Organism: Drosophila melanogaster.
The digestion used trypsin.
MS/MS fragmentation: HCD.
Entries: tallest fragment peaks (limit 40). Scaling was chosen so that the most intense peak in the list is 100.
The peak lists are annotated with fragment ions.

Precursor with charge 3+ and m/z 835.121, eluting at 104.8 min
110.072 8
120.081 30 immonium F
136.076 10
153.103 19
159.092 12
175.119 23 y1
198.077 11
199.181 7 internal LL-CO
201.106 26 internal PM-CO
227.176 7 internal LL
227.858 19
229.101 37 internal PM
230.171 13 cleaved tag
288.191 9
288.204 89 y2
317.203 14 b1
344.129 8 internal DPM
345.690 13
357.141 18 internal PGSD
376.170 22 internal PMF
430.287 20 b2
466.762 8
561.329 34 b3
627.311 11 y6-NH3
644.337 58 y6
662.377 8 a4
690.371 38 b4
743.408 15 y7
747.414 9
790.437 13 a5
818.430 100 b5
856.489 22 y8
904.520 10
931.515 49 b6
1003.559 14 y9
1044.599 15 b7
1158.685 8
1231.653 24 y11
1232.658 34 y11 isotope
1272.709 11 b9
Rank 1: (tmt)-SIMEQLLLDPMFIVPGSDIR - confident, 99%
Modifications: a TMT 6/10/11-plex tag on the N-terminus; Theoretical neutral mass: 2502.3429 Da; Bond coverage: 14 of 19; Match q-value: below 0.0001; From protein: Caseinolytic protease chaperone subunit, isoform C (ClpX, A0A0B4LID7); Position in protein: 601-620; Protein's organism: Drosophila melanogaster; Order not shown by the fragments: L8-D9, P10-M11, P15-D18